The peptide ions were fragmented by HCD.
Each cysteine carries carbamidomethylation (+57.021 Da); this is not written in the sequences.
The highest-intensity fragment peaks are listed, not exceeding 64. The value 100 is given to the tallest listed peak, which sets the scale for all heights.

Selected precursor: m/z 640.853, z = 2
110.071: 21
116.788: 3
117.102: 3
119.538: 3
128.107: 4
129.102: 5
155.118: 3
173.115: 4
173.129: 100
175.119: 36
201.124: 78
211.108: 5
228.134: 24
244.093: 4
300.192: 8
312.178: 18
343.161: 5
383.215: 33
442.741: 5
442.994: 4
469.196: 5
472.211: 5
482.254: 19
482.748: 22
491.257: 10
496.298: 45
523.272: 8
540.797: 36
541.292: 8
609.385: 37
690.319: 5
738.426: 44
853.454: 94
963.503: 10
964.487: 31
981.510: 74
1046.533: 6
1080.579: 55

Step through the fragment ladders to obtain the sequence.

The precursor appears at m/z 640.853 with charge 2+; its neutral mass is 1279.691 Da.

y series, read from the C-terminus, starting from water plus a proton (19.018):
y1 175.119: +156.101 = R
y2 312.178: +137.059 = H
y3 383.215: +71.037 = A
y4 496.298: +113.083 = L/I
y5 609.385: +113.087 = L/I
y6 738.426: +129.041 = E
y7 853.454: +115.028 = D
y8 981.510: +128.056 = Q
y9 1080.579: +99.069 = V
Intact peptide (MH+) less the final y ion: 200.12 = a gap, perhaps L/I + S, or T + V

b ions: N-terminus first, starting mass one proton (1.007):
b2 201.124: +200.117 = a gap, perhaps L/I + S, or T + V
b3 300.192: +99.068 = V

What the steps support is [gap 200.117]VQDELLAHR; they leave the rest open. Any L could be I.

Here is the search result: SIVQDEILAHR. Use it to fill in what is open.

SI accounts for the 200.117 gap (calc. 200.116).
The peptide's calculated mass is 1279.688 Da.

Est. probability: 99%
Peak identities:
110.071: imm. H
173.129: a2
175.119: y1
201.124: b2
228.134: int. VQ
244.093: int. QD
300.192: b3
312.178: y2
343.161: int. VQD
383.215: y3
482.254: y8-H2O^2
482.748: y8-NH3^2
491.257: y8^2
496.298: y4
540.797: y9^2
609.385: y5
738.426: y6
853.454: y7
963.503: y8-H2O
964.487: y8-NH3
981.510: y8
1080.579: y9